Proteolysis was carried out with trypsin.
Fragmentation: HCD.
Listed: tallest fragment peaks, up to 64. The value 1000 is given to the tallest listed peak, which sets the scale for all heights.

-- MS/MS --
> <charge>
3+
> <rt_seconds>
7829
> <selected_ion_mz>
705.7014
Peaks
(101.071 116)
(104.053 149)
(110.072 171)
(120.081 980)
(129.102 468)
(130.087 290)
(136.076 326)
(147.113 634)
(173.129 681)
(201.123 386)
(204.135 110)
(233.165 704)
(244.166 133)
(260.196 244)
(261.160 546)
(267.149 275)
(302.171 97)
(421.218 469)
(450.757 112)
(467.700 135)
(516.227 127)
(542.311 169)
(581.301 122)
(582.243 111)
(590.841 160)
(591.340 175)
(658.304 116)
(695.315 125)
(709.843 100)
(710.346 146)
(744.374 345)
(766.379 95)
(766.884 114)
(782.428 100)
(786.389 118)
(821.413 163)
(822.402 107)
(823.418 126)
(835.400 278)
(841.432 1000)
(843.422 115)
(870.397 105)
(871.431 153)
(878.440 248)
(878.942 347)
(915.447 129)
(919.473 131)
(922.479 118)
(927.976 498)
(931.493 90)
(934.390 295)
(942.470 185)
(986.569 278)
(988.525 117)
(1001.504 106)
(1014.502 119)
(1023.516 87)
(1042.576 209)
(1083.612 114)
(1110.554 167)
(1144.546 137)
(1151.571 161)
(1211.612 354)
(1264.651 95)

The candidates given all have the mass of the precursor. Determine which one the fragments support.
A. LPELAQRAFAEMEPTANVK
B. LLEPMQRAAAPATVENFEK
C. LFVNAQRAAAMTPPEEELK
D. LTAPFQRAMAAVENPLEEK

C, that is, LFVNAQRAAAMTPPEEELK. Ion types: b and y; matched: 3 for A, 2 for B, 14 for C and 3 for D.

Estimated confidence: 99%
Explained peaks:
147.113,y1
260.196,y2
744.374,y6
841.432,y7
421.218,y7++
942.470,y8
1144.546,y10
821.413,y15++
878.440,y16++
927.976,y17++
1001.504,y18++
261.160,b2
450.757,b8++
1042.576,b10
129.102,y1-H2O
130.087,y1-NH3
823.418,y7-H2O
919.473,y17-NH3++
233.165,a2
582.243,int(PPEEE)
101.071,Q immonium
104.053,M immonium
120.081,F immonium
878.942,y16++ isotope